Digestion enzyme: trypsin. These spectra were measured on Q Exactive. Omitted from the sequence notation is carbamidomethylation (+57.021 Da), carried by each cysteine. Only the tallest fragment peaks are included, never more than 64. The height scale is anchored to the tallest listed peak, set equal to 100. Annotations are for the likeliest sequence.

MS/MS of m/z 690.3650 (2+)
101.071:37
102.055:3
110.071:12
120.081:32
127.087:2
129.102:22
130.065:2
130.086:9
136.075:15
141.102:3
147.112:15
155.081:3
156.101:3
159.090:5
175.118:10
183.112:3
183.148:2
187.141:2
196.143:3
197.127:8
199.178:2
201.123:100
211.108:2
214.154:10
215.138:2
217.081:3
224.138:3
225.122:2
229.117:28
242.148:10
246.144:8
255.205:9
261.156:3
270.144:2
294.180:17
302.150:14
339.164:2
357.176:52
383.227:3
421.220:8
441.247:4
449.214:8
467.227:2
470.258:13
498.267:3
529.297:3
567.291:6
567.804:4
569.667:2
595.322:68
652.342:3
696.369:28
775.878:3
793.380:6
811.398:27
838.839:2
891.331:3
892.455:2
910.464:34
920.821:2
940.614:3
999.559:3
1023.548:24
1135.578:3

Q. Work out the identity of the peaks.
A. 147.11: y1 +K; 294.18: y2 +F; 441.25: y3 +F; 498.27: y4 +G; 595.32: y5 +P; 696.37: y6 +T; 811.40: y7 +D; 910.46: y8 +V; 1023.55: y9 +L; 229.12: b2 +DI; 357.18: b3 +Q; 470.26: b4 +L; 129.10: y1-H2O; 130.09: y1-NH3; 793.38: y7-H2O; 892.46: y8-H2O; 211.11: b2-H2O; 339.16: b3-H2O; 201.12: a2; 127.09: int. PG-CO; 155.08: int. PG; 214.15: int. IQ-CO; 217.08: int. DT; 242.15: int. IQ; 302.15: int. PGF; 449.21: int. PGFF; 101.07: imm(Q); 120.08: imm(F)

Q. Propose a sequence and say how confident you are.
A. DIQLVDTPGFFK
Confidence: near certain
Other possibilities: nothing close